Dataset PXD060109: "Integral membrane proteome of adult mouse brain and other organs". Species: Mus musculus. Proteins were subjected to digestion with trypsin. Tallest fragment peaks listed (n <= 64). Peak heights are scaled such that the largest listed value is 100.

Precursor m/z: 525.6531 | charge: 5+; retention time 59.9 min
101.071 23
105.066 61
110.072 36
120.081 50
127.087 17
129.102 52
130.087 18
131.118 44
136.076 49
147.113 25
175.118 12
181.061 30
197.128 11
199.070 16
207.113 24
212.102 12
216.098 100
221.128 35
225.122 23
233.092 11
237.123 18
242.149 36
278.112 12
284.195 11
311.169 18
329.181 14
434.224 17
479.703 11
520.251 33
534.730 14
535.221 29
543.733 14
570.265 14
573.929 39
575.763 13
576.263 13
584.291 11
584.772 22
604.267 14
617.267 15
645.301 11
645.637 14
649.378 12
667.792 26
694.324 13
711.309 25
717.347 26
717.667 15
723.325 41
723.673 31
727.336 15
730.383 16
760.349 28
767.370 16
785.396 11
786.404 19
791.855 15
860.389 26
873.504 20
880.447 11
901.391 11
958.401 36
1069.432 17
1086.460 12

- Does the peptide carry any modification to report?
  No reportable modification.

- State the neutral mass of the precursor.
  The m/z less the proton mass (1.00728), all multiplied by 5, is 2623.229 Da.

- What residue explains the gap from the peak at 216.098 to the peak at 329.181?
  For a gap of 113.083, the match is leucine or isoleucine (L/I), with residue mass 113.084.

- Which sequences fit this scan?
  * SQLQSFTIHEDAVEGDHSGHSSKK (secure)

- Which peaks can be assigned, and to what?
  - y1, 147.11
- y7, 730.38
- y8(2+), 434.22
- y10(2+), 520.25
- y11(2+), 584.77
- y14(2+), 727.34
- y15(2+), 791.86
- y16(2+), 860.39
- y16(3+), 573.93
- y18(3+), 645.30
- y19(3+), 694.32
- y20(3+), 723.33
- b2, 216.10
- b3, 329.18
- y1-18, 129.10
- y1-17, 130.09
- y11-18(2+), 575.76
- y11-17(2+), 576.26
- b2-17, 199.07
- b3-18, 311.17
- Q immonium, 101.07
- H immonium, 110.07
- F immonium, 120.08
- y18(3+) M+1, 645.64

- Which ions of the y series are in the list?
  y1, y7, y8, y10, y11, y14, y15, y16, y18, y19 and y20.

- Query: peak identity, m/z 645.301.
  The ion y18(3+) gives the peak at m/z 645.301; it corresponds to the last 18 residues (TIHEDAVEGDHSGHSSKK), charge 3+.

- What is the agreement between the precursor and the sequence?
  The calculated m/z comes out at 525.6525, for an error of +1.1 ppm.

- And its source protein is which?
  V-type proton ATPase 116 kDa subunit a 4 (Atp6v0a4, Q920R6), residues 669 to 692.